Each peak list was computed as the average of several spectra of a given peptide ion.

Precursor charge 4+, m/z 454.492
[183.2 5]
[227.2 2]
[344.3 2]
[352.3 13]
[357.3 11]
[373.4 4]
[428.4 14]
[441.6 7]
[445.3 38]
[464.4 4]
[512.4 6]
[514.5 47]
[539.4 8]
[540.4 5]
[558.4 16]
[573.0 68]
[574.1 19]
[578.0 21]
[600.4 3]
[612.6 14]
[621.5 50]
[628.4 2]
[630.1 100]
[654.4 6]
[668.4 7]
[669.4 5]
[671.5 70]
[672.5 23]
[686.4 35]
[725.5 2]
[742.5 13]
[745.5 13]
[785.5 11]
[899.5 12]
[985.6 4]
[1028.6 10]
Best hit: RLSSINVENVEENRR - confident, 99%
Matched intensity: 79% | Bond coverage: 8 of 14 | Protein: Fructose-bisphosphate aldolase, cytoplasmic isozyme (P08440) | Order not fixed by the main ion series: R1-S3, V7-E8, N9-V10, N13-R15
Fragment annotation: 352.3 is y5++, 357.3 is b3+, 428.4 is y3-NH3+, 445.3 is y3+, 514.5 is y8-H2O++, 539.4 is b5-H2O+, 573.0 is y9++, 612.6 is b11-H2O++, 621.5 is b11++, 630.1 is y10++, 654.4 is b6-NH3+, 671.5 is b6+, 672.5 is b6+ isotope, 686.4 is y11++, 785.5 is y6-NH3+, 899.5 is b8+, 1028.6 is y8-NH3+

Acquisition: Sample from Zea mays. Peptide fragmentation: HCD. Fragment masses are of low resolution, good to about 0.5 m/z.